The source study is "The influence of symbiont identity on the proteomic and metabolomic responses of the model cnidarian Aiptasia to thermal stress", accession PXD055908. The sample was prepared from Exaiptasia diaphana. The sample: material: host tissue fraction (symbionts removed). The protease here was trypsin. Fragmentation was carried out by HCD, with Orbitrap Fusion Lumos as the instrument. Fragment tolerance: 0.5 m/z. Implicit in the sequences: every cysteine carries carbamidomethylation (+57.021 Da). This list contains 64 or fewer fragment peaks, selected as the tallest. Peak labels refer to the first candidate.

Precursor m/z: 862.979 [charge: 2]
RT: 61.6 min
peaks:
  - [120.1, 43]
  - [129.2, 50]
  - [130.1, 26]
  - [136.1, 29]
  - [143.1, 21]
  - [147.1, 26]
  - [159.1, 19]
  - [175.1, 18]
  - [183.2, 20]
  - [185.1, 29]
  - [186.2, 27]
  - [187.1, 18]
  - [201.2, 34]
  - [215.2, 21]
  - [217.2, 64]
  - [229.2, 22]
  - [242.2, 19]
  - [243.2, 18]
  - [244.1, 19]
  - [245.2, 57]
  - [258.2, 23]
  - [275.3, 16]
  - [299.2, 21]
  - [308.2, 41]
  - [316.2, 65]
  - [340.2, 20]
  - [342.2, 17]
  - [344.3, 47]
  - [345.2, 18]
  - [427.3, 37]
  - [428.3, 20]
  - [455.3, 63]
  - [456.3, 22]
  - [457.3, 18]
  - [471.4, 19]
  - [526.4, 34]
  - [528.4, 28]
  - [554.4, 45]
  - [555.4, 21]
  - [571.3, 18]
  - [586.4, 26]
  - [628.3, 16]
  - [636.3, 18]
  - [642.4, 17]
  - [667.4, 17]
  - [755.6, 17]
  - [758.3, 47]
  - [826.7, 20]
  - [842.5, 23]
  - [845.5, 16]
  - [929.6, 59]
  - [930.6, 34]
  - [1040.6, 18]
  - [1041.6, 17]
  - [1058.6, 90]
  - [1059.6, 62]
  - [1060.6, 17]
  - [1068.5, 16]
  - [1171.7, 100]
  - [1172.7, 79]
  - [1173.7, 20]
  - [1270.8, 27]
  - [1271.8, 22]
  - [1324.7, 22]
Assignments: 120.1 is immonium F, 129.2 is y1-H2O, 147.1 is y1, 183.2 is a2, 258.2 is y2-NH3, 275.3 is y2, 308.2 is b3, 427.3 is a4, 455.3 is b4, 456.3 is b4 isotope, 471.4 is y4, 526.4 is a5, 528.4 is y5, 554.4 is b5, 555.4 is b5 isotope, 586.4 is y11^2+, 642.4 is y6, 667.4 is b6, 755.6 is y7, 758.3 is y14^2+, 842.5 is y8, 929.6 is y9, 930.6 is y9 isotope, 1040.6 is y10-H2O, 1058.6 is y10, 1059.6 is y10 isotope, 1171.7 is y11, 1172.7 is y11 isotope, 1270.8 is y12, 1271.8 is y12 isotope
Proposed peptides:
  [Gln->pyro-Glu]-QVPFVIESSINGPVKK | high
Calculated monoisotopic mass: 1723.9509 Da
Bonds covered: 13 of 15
Protein: Metalloendopeptidase (A0A913XX30)
Protein positions: 126-141
Residues the ladder does not order: Q1-V2, P13-V14